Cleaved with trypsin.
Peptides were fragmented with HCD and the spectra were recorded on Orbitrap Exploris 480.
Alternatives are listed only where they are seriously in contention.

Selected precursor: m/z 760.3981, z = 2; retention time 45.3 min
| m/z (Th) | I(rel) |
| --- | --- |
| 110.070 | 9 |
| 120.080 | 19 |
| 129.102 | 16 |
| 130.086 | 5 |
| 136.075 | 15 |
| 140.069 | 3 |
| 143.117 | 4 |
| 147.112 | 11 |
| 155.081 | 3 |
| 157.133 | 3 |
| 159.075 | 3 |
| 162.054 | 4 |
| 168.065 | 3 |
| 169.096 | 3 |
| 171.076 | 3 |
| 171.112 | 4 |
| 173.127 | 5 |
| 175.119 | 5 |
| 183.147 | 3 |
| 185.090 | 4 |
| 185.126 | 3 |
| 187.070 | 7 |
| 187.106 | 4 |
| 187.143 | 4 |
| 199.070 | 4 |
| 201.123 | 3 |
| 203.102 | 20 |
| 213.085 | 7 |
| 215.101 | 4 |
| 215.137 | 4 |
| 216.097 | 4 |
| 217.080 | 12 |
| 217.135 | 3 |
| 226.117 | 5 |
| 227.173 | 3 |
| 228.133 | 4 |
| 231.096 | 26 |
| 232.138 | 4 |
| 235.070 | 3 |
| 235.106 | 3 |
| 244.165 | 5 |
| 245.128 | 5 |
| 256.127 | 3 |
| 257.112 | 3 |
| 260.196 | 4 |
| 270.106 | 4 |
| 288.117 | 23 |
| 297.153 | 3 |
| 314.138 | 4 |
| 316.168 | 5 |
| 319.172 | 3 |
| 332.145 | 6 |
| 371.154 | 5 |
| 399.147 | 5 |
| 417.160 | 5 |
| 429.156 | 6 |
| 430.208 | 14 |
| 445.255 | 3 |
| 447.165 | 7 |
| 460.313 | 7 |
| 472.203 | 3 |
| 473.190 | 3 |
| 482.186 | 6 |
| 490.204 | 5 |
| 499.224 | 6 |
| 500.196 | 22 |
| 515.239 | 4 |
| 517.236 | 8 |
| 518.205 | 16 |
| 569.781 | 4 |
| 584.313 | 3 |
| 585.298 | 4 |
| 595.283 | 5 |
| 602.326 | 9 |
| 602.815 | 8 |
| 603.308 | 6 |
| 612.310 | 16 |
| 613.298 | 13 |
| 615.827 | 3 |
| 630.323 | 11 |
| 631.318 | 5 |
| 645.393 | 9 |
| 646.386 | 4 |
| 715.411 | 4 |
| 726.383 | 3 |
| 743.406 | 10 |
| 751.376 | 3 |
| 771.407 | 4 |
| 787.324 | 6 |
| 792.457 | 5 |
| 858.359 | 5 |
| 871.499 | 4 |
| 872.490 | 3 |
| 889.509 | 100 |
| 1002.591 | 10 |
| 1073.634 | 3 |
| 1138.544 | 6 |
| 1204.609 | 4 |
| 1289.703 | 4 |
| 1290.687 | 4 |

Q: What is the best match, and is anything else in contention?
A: {"TETDAIPFGQSIIK": 0.99}

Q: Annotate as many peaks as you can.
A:
| m/z | ion |
|---|---|
| 889.509 | y8 |
| 231.096 | b2 |
| 288.117 | internal-TDA |
| 500.196 | b5-H2O |
| 203.102 | a2 |
| 120.080 | F immonium |
| 518.205 | b5 |
| 129.102 | y1-H2O |
| 430.208 | internal-PFGQ |
| 217.080 | internal-TD |
| 630.323 | internal-PFGQSI |
| 147.112 | y1 |
| 1002.591 | y9 |
| 645.393 | y6 |
| 517.236 | internal-PFGQS |
| 187.070 | internal-DA |
| 460.313 | y4 |
| 447.165 | b4 |
| 213.085 | b2-H2O |
| 332.145 | b3 |
| 429.156 | b4-H2O |
| 173.127 | internal-SI-CO |
| 130.086 | y1-NH3 |
| 792.457 | y7 |
| 417.160 | internal-ETDA |
| 245.128 | internal-PF |
| 260.196 | y2 |
| 216.097 | internal-QS |
| 1289.703 | y12 |
| 270.106 | internal-TDA-H2O |
| 314.138 | b3-H2O |
| 871.499 | y8-H2O |
| 199.070 | internal-TD-H2O |
| 201.123 | internal-SI |
| 445.255 | y8++ |
| 872.490 | y8-NH3 |
| 159.075 | internal-DA-CO |
| 157.133 | internal-AI-CO |
| 227.173 | internal-II |
| 1073.634 | y10 |
| 217.135 | internal-PF-CO |
| 185.126 | internal-AI |

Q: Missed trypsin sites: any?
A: No, none.